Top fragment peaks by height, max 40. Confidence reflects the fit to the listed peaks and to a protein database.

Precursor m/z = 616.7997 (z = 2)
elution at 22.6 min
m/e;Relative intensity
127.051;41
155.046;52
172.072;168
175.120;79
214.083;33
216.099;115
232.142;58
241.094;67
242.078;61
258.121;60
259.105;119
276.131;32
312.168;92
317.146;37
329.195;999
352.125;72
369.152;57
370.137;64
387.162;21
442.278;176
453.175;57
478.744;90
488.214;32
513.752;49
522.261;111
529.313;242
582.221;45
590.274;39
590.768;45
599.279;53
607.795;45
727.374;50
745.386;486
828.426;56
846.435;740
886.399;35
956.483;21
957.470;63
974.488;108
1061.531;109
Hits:
#1 GNSQTESSLPGR | 99%
Modified residues: none; Matched intensity: 89%; Measured neutral mass: 1231.585 Da; Order not fixed by the main ion series: G1-N2, E6-S7
Annotation: 155.046: b2-NH3, 172.072: b2, 175.120: y1, 216.099: internal SQ, 232.142: y2, 241.094: b3-H2O, 242.078: b3-NH3, 259.105: b3, 312.168: y3-NH3, 317.146: internal SQT, 329.195: y3, 369.152: b4-H2O, 370.137: b4-NH3, 387.162: b4, 442.278: y4, 478.744: y9-H2O++, 488.214: b5, 522.261: y10-H2O++, 529.313: y5, 607.795: prec-H2O++, 727.374: y7-H2O, 745.386: y7, 828.426: y8-H2O, 846.435: y8, 886.399: b9-H2O, 956.483: y9-H2O, 957.470: y9-NH3, 974.488: y9, 1061.531: y10

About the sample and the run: Organism of origin: Homo sapiens. The method of fragmentation was HCD.